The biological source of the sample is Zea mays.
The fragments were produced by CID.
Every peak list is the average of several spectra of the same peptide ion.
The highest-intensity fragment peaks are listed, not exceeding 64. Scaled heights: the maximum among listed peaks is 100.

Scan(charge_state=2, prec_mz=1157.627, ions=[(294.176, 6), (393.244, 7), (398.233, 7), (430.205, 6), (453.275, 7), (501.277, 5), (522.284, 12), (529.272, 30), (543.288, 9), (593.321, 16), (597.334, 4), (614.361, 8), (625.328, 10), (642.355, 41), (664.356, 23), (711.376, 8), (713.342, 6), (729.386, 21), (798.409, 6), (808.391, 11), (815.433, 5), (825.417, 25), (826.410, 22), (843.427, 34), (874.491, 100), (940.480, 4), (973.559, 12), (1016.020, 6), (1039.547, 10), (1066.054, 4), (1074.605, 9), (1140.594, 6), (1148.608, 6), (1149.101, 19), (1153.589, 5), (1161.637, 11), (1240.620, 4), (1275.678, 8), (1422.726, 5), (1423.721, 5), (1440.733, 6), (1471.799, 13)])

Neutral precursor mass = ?
Multiplying (m/z − 1.00728) by 2 gives a neutral mass of 2313.239 Da.

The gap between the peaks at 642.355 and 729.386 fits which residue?
Difference 87.031, in line with serine (S) (residue mass 87.032).

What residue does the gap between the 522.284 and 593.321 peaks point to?
gap=71.037; residue=alanine (A); residue mass=71.037

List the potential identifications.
{"ALVNMISNPVNSTVPIAAEVFK": "99%"}

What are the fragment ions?
294.176 y2, 393.244 y3, 522.284 y4, 593.321 y5, 664.356 y6, 874.491 y8, 973.559 y9, 1074.605 y10, 1161.637 y11, 1275.678 y12, 1471.799 y14, 1016.020 y19^2+, 398.233 b4, 529.272 b5, 642.355 b6, 729.386 b7, 843.427 b8, 940.480 b9, 1039.547 b10, 1153.589 b11, 1240.620 b12, 1440.733 b14, 625.328 b6-17, 711.376 b7-18, 825.417 b8-18, 1422.726 b14-18, 501.277 a5, 614.361 a6, 815.433 a8, 1148.608 precursor-18^2+, 1149.101 precursor-17^2+, 826.410 b8-18 13C, 1423.721 b14-18 13C